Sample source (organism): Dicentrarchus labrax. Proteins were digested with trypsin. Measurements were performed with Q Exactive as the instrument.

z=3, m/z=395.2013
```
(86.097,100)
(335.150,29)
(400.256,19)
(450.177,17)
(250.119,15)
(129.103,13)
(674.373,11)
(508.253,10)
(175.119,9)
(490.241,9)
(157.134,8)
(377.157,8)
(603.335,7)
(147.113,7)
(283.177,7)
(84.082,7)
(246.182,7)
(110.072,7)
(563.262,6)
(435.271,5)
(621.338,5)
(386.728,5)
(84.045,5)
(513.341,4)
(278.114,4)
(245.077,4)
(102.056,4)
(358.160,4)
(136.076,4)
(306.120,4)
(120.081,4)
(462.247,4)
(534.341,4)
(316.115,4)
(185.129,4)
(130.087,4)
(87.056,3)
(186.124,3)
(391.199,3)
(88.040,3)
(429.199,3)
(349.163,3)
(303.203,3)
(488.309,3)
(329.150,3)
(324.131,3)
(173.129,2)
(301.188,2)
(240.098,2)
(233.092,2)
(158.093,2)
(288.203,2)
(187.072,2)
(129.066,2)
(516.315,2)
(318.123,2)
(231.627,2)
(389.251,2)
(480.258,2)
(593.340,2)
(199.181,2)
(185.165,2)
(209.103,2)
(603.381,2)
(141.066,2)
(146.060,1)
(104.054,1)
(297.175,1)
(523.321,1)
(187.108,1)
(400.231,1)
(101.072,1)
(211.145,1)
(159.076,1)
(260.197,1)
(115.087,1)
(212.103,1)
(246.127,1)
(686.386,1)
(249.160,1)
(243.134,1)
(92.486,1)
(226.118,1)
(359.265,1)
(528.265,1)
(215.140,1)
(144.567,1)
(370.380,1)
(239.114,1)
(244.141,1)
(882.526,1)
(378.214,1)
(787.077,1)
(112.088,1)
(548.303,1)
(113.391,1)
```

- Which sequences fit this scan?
  #1 EGHALLIDC[+57.0215]R (0.99)

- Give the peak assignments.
  * 175.119 = y1 +R
* 335.150 = y2 +C[+57.0215]
* 450.177 = y3 +D
* 563.262 = y4 +I
* 187.072 = b2 +EG
* 324.131 = b3 +H
* 508.253 = b5 +AL
* 621.338 = b6 +L
* 158.093 = y1-NH3
* 318.123 = y2-NH3
* 306.120 = b3-H2O
* 377.157 = b4-H2O
* 490.241 = b5-H2O
* 102.056 = a1
* 159.076 = a2
* 480.258 = a5
* 593.340 = a6
* 209.103 = int(HA)
* 435.271 = int(HALL)
* 84.045 = imm E-H2O
* 86.097 = imm L/I
* 88.040 = imm D
* 110.072 = imm H
* 112.088 = imm R-NH3
Probably co-isolated: LADELVK/2 at m/z 394.23, with y1 147.113, b2 185.129, y2 246.182, y3 359.265, b4 429.199, y4 488.309, y5 603.335, y6 674.373